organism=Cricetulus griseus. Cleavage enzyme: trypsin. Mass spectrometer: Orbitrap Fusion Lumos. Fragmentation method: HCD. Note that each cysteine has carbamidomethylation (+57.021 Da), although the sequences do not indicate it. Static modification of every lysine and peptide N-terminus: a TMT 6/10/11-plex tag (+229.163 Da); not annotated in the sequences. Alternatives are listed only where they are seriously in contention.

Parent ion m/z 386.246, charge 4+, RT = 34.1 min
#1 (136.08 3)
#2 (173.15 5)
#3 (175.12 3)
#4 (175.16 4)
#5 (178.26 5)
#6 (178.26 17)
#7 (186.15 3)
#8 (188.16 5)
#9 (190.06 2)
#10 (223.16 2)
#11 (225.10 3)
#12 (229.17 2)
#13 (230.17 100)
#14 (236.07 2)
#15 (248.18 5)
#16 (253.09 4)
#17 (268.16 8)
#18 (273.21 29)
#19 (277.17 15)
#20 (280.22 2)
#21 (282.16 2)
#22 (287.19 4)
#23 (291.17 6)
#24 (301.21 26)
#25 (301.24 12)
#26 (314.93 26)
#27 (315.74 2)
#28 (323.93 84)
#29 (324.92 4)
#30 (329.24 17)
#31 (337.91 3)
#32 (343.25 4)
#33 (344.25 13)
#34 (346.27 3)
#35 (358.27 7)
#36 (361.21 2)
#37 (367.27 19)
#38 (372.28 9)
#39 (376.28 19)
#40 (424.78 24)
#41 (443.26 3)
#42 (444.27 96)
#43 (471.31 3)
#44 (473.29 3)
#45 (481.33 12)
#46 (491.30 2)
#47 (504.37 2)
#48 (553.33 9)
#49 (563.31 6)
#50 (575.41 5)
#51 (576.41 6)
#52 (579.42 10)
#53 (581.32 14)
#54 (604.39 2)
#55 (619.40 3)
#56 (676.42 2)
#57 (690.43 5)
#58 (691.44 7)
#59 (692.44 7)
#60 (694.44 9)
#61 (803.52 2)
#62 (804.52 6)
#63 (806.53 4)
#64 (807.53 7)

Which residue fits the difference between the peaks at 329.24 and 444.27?
Gap: 115.03 | Match: aspartate (D) | Residue mass: 115.03

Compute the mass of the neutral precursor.
From (m/z − 1.00728) × 4 we get 1540.955 Da.

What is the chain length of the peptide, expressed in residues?
A total of 7 residues.

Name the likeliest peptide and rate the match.
VDHLDKK, probability 99%

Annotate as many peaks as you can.
230.17 tag ion | 444.27 b2 | 424.78 y3++ | 376.28 y1 | 367.27 y2++ | 329.24 b1 | 581.32 b3 | 301.24 a1 | 481.33 y4++ | 553.33 a3 | 358.27 y1-H2O | 291.17 b3++ | 563.31 b3-H2O | 282.16 b3-H2O++

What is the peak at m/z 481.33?
At m/z 481.33: y4++, corresponding to the last 4 residues (LDKK), charge 2+.

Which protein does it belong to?
Protein TANC2 (Tanc1, G3H8L1), residues 993 to 999.